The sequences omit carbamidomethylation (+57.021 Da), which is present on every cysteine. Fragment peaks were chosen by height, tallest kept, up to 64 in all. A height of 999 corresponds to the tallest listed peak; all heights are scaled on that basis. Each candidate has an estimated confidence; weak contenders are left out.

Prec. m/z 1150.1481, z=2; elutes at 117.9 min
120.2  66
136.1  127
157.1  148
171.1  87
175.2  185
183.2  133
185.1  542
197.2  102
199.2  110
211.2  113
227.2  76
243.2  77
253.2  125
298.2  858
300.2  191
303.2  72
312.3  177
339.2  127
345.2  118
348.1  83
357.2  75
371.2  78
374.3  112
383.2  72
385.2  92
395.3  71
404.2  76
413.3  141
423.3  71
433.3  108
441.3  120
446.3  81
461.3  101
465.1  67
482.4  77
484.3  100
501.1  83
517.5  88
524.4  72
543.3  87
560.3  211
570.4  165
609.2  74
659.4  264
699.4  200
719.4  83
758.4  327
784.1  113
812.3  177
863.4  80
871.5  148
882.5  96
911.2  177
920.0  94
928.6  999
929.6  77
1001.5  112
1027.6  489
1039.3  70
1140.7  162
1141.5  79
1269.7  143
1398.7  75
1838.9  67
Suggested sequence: ALLYPLTEEELVGIVVNTGLR
How sure: high
Other contenders: nothing close
Elemental formula: C105H175N25O32
Calculated monoisotopic mass: 2298.2835 Da
Error: -0.8 ppm
Cleavages seen: 15 of 20
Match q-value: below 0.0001
Identified fragments: Y immonium at 136.1, a2 or y1-H2O at 157.1, y1 at 175.2, b2 at 185.1, b3 at 298.2, y3 at 345.2, a4 at 433.3, y4 at 446.3, b4 at 461.3, y5-NH3 at 543.3, y5 at 560.3, y6 at 659.4, y7 at 758.4, y8 at 871.5, y17-H2O²⁺ at 911.2, y17²⁺ at 920.0, y9 at 928.6, y9 iso1 at 929.6, y18²⁺ at 1001.5, y10 at 1027.6, y11 at 1140.7, y12 at 1269.7, y13 at 1398.7, y17 at 1838.9

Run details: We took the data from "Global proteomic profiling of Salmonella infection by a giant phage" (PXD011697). Experimental condition: organism: Salmonella enterica serovar Typhimurium; material: cells; medium: M9CA medium with glucose. Digest: trypsin. The instrument used was Orbitrap Fusion Lumos. Fragment m/z values are accurate only to about 0.5.